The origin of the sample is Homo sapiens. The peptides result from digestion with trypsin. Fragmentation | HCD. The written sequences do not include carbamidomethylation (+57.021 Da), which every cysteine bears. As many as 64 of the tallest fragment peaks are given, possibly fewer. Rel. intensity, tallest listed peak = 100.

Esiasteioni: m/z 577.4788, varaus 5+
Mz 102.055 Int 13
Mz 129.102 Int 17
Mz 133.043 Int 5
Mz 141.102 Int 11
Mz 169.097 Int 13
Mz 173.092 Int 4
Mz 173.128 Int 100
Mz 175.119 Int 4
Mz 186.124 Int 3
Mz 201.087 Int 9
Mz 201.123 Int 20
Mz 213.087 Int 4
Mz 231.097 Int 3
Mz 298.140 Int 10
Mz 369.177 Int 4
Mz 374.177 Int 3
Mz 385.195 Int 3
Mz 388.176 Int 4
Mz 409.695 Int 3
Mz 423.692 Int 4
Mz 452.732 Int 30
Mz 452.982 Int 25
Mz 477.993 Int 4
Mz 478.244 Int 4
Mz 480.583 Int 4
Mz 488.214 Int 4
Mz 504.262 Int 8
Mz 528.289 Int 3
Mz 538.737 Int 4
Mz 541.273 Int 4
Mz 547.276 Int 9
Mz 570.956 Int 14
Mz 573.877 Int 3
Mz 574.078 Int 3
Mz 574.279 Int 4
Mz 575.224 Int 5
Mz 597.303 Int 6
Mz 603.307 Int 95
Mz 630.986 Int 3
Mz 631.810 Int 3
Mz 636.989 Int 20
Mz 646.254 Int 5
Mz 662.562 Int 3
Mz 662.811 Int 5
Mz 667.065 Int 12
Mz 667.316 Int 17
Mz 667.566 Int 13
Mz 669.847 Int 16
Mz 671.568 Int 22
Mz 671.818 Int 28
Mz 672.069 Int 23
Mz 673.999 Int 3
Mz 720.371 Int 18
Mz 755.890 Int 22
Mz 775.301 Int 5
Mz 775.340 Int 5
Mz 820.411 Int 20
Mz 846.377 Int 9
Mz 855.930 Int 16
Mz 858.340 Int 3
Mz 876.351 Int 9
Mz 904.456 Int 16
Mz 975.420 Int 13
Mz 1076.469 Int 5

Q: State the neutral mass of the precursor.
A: It comes to 2882.358 Da, via (m/z − 1.00728) × 5.

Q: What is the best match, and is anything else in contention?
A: {"SLCREEAETPAEATGKPQRDEAGPQR": "99%"}

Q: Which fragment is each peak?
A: imm E (102.055), imm C(cam) (133.043), int. PA-28 (141.102), int. PA (169.097), int. AT (173.092), a2 (173.128), y1 (175.119), int. GK (186.124), int. EA (201.087), b2 (201.123), int. ET-18 (213.087), int. ET (231.097), int. PAE (298.140), int. PAEA (369.177), y10^3 (385.195), b6^2 (388.176), b7^2 (423.692), y13^3 (480.583), b8^2 (488.214), y14^3 (504.262), y5 (528.289), b9^2 (538.737), y15^3 (547.276), y16^3 (570.956), p-18^5 (573.877), p-17^5 (574.078), p-17^5 13C (574.279), int. CREE (575.224), y17^3 (603.307), y18^3 (636.989), y12^2 (669.847), y13^2 (720.371), y14^2 (755.890), b6 (775.340), y15^2 (820.411), b7 (846.377), y16^2 (855.930), y17^2 (904.456), b8 (975.420), b9 (1076.469)

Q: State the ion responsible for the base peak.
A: m/z 173.128 corresponds to a2, i.e. the first 2 residues (SL), charge 1+, minus CO.

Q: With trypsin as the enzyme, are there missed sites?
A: No cut occurred after R4 and R19, so the count is 2.

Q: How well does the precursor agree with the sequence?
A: Error in ppm: 0.0 (calculated m/z 577.4788).